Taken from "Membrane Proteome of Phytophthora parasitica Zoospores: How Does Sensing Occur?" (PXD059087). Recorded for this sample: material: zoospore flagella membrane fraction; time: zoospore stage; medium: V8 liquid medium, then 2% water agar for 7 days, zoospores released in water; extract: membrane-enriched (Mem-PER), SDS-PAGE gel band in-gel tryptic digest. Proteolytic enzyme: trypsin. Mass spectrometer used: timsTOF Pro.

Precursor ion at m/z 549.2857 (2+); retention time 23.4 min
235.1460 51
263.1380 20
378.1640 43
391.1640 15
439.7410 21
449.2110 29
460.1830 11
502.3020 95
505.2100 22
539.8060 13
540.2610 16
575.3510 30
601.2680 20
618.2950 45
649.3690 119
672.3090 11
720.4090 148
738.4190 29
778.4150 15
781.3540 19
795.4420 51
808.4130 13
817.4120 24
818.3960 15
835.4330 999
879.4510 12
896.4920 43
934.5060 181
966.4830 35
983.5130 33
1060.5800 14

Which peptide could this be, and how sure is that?
YVDAFGNIAK
How sure: 99%
Alternative assignments: -

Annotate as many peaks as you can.
ion	m/z
y8	835.43
y9	934.51
y7	720.41
y6	649.37
y5	502.30
a2	235.15
b3	378.16
b4	449.21
y8-H2O	817.41
b2	263.14
y8-NH3	818.40
DAFG internal	391.16
Likely interfering peptide: LSTGYSILSR, 2+, precursor 548.81. Ions: y5 575.35, y6 738.42, y7 795.44, y8 896.49